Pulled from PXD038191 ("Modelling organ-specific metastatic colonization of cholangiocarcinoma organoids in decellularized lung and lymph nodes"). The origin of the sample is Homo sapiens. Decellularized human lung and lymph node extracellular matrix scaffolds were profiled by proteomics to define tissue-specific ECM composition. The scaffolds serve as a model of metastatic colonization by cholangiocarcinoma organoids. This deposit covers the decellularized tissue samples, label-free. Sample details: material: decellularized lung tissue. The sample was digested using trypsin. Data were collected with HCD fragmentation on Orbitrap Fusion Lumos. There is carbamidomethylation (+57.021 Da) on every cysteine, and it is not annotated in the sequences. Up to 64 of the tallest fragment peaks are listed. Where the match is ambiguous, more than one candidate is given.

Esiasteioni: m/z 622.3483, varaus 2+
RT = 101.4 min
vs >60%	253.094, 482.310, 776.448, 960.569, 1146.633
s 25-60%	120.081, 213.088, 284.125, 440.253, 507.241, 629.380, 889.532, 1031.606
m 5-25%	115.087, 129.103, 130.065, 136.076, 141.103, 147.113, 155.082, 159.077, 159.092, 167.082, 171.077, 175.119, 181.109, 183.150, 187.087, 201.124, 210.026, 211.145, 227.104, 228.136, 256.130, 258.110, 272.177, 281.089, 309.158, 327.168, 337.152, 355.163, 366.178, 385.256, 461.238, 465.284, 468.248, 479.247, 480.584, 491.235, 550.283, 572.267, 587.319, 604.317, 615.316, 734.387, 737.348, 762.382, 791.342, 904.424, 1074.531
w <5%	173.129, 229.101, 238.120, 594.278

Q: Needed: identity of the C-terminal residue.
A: Arginine (R).

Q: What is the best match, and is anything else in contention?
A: PDAALFFPPLR [99%]

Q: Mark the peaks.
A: 776.45 = y6 | 1146.63 = y10 | 482.31 = y4 | 960.57 = y8 | 889.53 = y7 | 629.38 = y5 | 213.09 = b2 | 284.13 = b3 | 440.25 = a5 | 1031.61 = y9 | 120.08 = Imm-F | 355.16 = b4 | 465.28 = y4-NH3 | 175.12 = y1 | 327.17 = a4 | 468.25 = b5 | 615.32 = b6 | 256.13 = a3 | 587.32 = a6 | 762.38 = b7 | 337.15 = b4-H2O | 734.39 = a7 | 258.11 = int DAA | 385.26 = y3 | 211.15 = int PL | 183.15 = int PL-CO

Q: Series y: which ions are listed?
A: y1, y3, y4, y5, y6, y7, y8, y9 and y10.

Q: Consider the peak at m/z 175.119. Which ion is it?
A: The annotation at m/z 175.119 is y1, which stands for the last residue (R), charge 1+.

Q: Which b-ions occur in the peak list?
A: b2, b3, b4, b5, b6 and b7.